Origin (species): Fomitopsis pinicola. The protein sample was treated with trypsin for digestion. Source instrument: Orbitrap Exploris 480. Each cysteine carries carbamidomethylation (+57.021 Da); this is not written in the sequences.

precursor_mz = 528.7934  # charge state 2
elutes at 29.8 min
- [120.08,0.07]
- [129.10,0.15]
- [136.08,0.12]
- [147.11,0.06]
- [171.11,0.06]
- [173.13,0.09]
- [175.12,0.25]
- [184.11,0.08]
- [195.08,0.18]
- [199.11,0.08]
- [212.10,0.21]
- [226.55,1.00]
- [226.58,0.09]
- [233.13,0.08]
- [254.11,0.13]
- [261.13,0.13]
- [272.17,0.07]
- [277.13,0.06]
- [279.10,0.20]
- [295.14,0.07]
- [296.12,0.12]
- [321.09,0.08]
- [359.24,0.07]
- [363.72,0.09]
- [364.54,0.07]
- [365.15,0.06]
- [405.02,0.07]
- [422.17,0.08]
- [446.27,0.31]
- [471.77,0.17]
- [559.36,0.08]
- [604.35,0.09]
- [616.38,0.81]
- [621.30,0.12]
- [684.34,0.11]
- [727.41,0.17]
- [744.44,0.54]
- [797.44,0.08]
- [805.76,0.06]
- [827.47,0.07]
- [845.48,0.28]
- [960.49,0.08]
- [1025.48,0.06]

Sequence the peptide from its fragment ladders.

The precursor is at m/z 528.7934, its charge is 2+, and its neutral mass is 1055.572 Da.

We read the y series from the C-terminus, starting from water plus a proton (19.018):
y1 175.12: +156.10 = R
y3 359.24: +184.12 = tentatively A + L/I, order unknown
y4 446.27: +87.03 = S
y5 559.36: +113.09 = L/I
y6 616.38: +57.02 = G
y7 744.44: +128.06 = Q
y8 845.48: +101.04 = T
From the final y ion to the whole peptide (MH+): 211.10 = tentatively N + P, order unknown

These steps get as far as [211.10 Da]TQGLS[184.12 Da]R, leaving the gaps open. I and L are not distinguished.

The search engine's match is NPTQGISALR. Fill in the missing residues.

211.10 Da is NP, whose residues add up to 211.096.
184.12 Da is AL, whose residues add up to 184.121.
The peptide's calculated mass is 1055.572 Da.

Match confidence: 0.99
Ions assigned:
| m/z | ion |
|---|---|
| 171.11 | internal-GI |
| 175.12 | y1 |
| 184.11 | a2 |
| 195.08 | b2-NH3 |
| 199.11 | internal-PT |
| 212.10 | b2 |
| 295.14 | b3-H2O |
| 296.12 | b3-NH3 |
| 359.24 | y3 |
| 363.72 | y7-H2O^2 |
| 446.27 | y4 |
| 471.77 | y9^2 |
| 559.36 | y5 |
| 616.38 | y6 |
| 727.41 | y7-NH3 |
| 744.44 | y7 |
| 827.47 | y8-H2O |
| 845.48 | y8 |